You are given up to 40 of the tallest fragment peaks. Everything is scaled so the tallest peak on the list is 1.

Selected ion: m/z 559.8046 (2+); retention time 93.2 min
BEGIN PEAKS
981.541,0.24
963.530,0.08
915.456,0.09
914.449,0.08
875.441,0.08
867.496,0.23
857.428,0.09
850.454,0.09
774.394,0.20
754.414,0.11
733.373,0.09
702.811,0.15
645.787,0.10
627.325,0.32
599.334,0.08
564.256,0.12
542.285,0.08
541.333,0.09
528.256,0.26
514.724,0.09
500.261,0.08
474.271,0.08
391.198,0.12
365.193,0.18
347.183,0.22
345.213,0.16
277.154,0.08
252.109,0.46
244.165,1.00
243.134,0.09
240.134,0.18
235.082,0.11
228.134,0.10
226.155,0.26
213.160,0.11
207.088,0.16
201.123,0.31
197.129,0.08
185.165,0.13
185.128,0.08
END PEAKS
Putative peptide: HNLYVFTPK (confident, 99%)
Modified residues: none; Formula: C54H79N13O13; Mass error: +2.3 ppm; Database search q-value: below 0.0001; Source protein: prolyl oligopeptidase (CT1301, Q8KCV9); Order taken from the database: P8-K9
Annotated peaks:
BEGIN PEAKS
981.541,0.24 [y8]
963.530,0.08 [y8-H2O]
915.456,0.09 [?]
914.449,0.08 [?]
875.441,0.08 [b7]
867.496,0.23 [y7]
857.428,0.09 [b7-H2O]
850.454,0.09 [?]
774.394,0.20 [b6]
754.414,0.11 [y6]
733.373,0.09 [?]
702.811,0.15 [?]
645.787,0.10 [?]
627.325,0.32 [b5]
599.334,0.08 [a5]
564.256,0.12 [?]
542.285,0.08 [?]
541.333,0.09 [?]
528.256,0.26 [b4]
514.724,0.09 [?]
500.261,0.08 [a4]
474.271,0.08 [y4-H2O]
391.198,0.12 [internal-NLY]
365.193,0.18 [b3]
347.183,0.22 [b3-H2O]
345.213,0.16 [y3]
277.154,0.08 [internal-LY]
252.109,0.46 [b2]
244.165,1.00 [y2]
243.134,0.09 [?]
240.134,0.18 [?]
235.082,0.11 [b2-NH3]
228.134,0.10 [internal-NL]
226.155,0.26 [y2-H2O]
213.160,0.11 [?]
207.088,0.16 [?]
201.123,0.31 [?]
197.129,0.08 [?]
185.165,0.13 [?]
185.128,0.08 [?]
END PEAKS

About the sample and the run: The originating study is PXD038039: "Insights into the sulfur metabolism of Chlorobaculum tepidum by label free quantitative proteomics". The sample comes from Chlorobaculum tepidum TLS. Sample details: material: whole cell lysate; time: 20 hours post incubation. The sample was digested using trypsin. How were the ions fragmented? By HCD.